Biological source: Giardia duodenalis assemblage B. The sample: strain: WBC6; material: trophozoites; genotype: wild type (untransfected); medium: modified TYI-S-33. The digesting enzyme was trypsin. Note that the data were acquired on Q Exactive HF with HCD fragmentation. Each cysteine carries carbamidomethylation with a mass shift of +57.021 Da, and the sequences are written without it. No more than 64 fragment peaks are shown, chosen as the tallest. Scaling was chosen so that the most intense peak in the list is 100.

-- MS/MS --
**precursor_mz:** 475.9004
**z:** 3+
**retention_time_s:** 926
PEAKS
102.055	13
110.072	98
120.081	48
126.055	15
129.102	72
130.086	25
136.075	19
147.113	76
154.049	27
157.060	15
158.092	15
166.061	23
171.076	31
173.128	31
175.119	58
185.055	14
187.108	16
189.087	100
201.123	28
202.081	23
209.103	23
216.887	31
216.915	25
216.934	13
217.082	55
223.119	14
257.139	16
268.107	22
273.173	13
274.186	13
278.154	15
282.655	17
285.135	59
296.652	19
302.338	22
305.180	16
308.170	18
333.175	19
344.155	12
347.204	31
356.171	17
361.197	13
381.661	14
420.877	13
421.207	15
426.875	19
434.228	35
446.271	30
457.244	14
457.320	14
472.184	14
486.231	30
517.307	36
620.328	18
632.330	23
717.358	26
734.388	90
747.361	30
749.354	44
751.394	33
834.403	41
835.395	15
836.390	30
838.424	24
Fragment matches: 110.072 is immonium H | 120.081 is immonium F | 158.092 is y1-NH3 | 175.119 is y1 | 257.139 is a2 | 285.135 is b2 | 296.652 is b5^2 | 308.170 is internal HAV | 347.204 is y3 | 356.171 is b3 | 426.875 is y12^3 | 446.271 is y4 | 486.231 is y9^2 | 517.307 is y5 | 632.330 is y6 | 747.361 is y7
Peptide call: FHAVHSDDAVTAR
Match probability: 99%
Modifications: none; Formula: C61H92N20O20; Error: -0.2 ppm; Cleavages seen: 11 of 12; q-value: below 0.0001; Measured neutral mass: 1424.679 Da